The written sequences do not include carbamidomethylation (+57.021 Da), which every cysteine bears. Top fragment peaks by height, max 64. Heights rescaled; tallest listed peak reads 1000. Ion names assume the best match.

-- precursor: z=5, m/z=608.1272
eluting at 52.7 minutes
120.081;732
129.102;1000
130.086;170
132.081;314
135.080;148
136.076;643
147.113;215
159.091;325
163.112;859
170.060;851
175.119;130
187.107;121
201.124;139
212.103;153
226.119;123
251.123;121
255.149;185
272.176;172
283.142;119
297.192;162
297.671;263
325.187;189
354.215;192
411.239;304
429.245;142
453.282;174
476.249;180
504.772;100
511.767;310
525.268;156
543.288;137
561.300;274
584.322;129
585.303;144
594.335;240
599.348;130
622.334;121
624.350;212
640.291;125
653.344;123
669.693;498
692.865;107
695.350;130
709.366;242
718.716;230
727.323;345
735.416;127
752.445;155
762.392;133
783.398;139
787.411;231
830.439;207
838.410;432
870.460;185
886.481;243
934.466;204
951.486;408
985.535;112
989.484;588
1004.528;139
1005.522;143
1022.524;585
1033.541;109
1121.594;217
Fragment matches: 147.113 y1+, 594.335 y4+, 297.671 y4++, 709.366 y5+, 838.410 y6+, 951.486 y7+, 476.249 y7++, 1022.524 y8+, 511.767 y8++, 1121.594 y9+, 561.300 y9++, 669.693 y17+++, 718.716 y18+++, 762.392 y19+++, 870.460 y23+++, 752.445 b7+, 129.102 y1-H2O+, 130.086 y1-NH3+, 934.466 y7-NH3+, 411.239 b3-NH3+, 622.334 b6-NH3+, 735.416 b7-NH3+, 272.176 a2+, 212.103 int(PGG), 325.187 int(PGGL), 624.350 int(PDRAAL), 120.081 immonium F, 136.076 immonium Y, 159.091 immonium W
Proposed sequence: WLKPGGLMFPDRAALYVVAIEDRQYK - good, 90%
PTMs: none | Chemical formula: C142H218N36O36S | Calculated monoisotopic mass: 3035.6055 Da | Error: -1.9 ppm | Share of listed intensity explained: 55% | Bonds covered: 11 of 25 | Taxon: Homo sapiens | Stretches of unproven order: W1-K3, P4-L7, P10-V17, R23-Y25

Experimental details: Organism: Homo sapiens. The digest was prepared with trypsin. The fragmentation method was HCD.